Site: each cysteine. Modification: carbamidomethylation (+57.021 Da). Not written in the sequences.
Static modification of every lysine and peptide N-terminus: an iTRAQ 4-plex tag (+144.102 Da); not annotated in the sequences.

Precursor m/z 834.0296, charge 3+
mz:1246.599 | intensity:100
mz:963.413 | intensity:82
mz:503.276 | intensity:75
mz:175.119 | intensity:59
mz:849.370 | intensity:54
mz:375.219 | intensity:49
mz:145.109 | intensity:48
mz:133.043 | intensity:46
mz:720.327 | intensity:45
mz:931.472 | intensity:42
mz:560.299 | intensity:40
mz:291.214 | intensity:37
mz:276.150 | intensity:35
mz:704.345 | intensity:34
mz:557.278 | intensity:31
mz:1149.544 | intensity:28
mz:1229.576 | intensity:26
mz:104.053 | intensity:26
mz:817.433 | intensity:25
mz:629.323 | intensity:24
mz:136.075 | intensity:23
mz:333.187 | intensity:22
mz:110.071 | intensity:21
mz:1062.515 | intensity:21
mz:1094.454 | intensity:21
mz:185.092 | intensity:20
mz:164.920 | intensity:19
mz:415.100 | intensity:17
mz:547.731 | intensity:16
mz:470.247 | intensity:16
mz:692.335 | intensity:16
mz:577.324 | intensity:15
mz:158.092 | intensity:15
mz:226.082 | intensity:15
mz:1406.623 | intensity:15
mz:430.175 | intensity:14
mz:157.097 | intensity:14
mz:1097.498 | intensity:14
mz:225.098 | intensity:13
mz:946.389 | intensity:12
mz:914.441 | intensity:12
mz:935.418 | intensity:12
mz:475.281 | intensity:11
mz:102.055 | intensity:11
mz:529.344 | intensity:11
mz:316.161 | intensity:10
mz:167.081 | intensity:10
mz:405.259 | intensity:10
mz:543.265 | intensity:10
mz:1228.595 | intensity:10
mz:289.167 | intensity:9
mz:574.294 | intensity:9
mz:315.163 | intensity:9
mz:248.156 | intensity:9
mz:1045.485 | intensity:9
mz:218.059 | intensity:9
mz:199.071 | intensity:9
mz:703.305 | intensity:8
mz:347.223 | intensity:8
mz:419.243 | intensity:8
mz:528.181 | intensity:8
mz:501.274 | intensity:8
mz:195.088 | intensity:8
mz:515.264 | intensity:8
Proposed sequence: MVQGCENMCPSMNLFSHGTR - near certain
PTMs: only the fixed ones; Theoretical neutral mass: 2499.0707 Da; Error: -1.5 ppm; Bonds covered: 18 of 19; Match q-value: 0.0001; Termini: one end was not made by the enzyme; Order not fixed by the main ion series: G18-T19
Matched peaks:
175.12	y1
333.19	y3
470.25	y4
557.28	y5
704.35	y6
817.43	y7
931.47	y8
1062.52	y9
1149.54	y10
1246.60	y11
1406.62	y12
276.15	b1
375.22	b2
503.28	b3
560.30	b4
720.33	b5
849.37	b6
963.41	b7
1094.45	b8
158.09	y1-NH3
316.16	y3-NH3
914.44	y8-NH3
1045.49	y9-NH3
1228.60	y11-H2O
1229.58	y11-NH3
543.27	b4-NH3
703.31	b5-NH3
946.39	b7-NH3
248.16	a1
347.22	a2
475.28	a3
692.34	a5
935.42	a7
157.10	int PS-CO
167.08	int PS-H2O
185.09	int PS
195.09	int HG
218.06	int GC
225.10	int SH
430.18	int PSMN
102.06	imm. E
104.05	imm. M
110.07	imm. H
133.04	imm. C(cam)
145.11	cleaved tag

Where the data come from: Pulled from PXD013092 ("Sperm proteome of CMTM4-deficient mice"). The biological material was derived from Mus musculus. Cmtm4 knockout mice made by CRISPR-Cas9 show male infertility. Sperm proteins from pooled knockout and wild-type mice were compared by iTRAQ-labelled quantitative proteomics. Conditions of this sample: material: sperm; itraq mix: Cmtm4 knockout and wild type. The proteins underwent trypsin digestion. MS instrument: Q Exactive.